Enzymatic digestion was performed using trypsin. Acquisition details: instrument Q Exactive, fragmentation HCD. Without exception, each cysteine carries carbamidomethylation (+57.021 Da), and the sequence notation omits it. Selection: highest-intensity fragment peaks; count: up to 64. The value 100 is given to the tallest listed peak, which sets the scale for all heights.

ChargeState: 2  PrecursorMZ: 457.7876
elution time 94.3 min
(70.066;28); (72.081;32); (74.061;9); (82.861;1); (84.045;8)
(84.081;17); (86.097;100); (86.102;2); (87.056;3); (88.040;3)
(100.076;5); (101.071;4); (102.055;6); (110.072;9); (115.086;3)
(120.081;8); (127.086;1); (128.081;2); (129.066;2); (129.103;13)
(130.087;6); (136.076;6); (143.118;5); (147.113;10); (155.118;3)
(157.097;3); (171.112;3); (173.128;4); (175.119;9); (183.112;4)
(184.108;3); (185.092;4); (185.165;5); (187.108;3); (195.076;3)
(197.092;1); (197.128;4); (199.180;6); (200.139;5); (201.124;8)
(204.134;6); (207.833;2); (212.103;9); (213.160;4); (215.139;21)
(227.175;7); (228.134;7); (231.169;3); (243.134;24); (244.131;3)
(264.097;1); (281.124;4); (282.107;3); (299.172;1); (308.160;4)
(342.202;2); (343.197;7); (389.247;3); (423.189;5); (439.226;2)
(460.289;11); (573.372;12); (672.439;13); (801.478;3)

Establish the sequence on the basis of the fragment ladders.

With m/z 457.7876 and charge 2+, the precursor has a neutral mass of 913.561 Da.

y series, read from the C-terminus, starting from water plus a proton (19.018):
y1 175.119: +156.101 = R
y3 389.247: +214.128 = perhaps L/I + T (order unknown)
y4 460.289: +71.042 = A
y5 573.372: +113.083 = L/I
y6 672.439: +99.067 = V
y7 801.478: +129.039 = E
Difference between MH+ and the last y ion: 113.09 = L/I

From the N-terminus, the b series, with one proton (1.007) as its origin:
b2 243.134: +242.127 = perhaps E + L/I, or K + N (order unknown)
b3 342.202: +99.068 = V

Sequence with mass gaps: LEVLA{214.128}R. Any L could be I.

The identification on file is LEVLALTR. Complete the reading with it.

214.128: LT, 214.132 by calculation
Whole peptide: calculated 913.560 Da, measured 913.561.

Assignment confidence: near certain
Matched peaks: y1 at 175.119 | y3 at 389.247 | y4 at 460.289 | y5 at 573.372 | y6 at 672.439 | y7 at 801.478 | b2 at 243.134 | b3 at 342.202 | a2 at 215.139 | VL-CO internal at 185.165 | VL internal at 213.160 | immonium V at 72.081 | immonium T at 74.061 | immonium E-H2O at 84.045 | immonium L/I at 86.097 | immonium E at 102.055